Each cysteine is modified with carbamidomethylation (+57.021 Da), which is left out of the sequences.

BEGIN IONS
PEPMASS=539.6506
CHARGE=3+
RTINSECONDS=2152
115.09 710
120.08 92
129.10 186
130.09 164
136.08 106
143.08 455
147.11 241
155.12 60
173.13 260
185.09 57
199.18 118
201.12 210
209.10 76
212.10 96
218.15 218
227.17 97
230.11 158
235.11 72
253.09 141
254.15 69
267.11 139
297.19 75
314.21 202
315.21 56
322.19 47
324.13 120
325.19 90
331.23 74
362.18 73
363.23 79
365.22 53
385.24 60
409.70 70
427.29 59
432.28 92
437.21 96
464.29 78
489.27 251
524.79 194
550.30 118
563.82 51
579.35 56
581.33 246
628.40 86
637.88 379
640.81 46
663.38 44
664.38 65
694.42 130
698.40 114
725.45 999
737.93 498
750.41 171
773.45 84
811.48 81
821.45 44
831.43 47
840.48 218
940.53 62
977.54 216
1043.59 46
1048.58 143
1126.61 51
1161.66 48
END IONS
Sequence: AASLLLAHDPPVTLAK, 99%
Modifications: none; Error: +0.1 ppm; Organism: Nezara viridula; Precursor neutral mass: 1615.930 Da
Fragment matches: y7 = 725.45 | a2 = 115.09 | y14++ = 737.93 | b2 = 143.08 | y12++ = 637.88 | y9++ = 489.27 | y11++ = 581.33 | y1 = 147.11 | y2 = 218.15 | y8 = 840.48 | y9 = 977.54 | y2-NH3 = 201.12 | y3-NH3 = 314.21 | y10++ = 524.79 | y1-H2O = 129.10 | y1-NH3 = 130.09 | b3 = 230.11 | y10 = 1048.58 | int HD = 253.09 | y13++ = 694.42 | int AHD = 324.13 | int LL-CO = 199.18 | int LL = 227.17 | b3-H2O = 212.10 | int LAHD = 437.21 | y4 = 432.28 | b4-H2O = 325.19 | y6 = 628.40 | y15++ = 773.45 | y7++ = 363.23 | int AH = 209.10 | y3 = 331.23 | int ASLL = 385.24 | int SLLL = 427.29 | int PPVTLA = 579.35 | y11 = 1161.66 | int LAH = 322.19

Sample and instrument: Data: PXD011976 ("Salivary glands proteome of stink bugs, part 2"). Biological source: Nezara viridula. Conditions of this sample: material: salivary glands; sex and stage: mature female; extract: soluble protein extract, trypsin digest. The proteins were cleaved with trypsin. The measurements were made on Q Exactive Plus.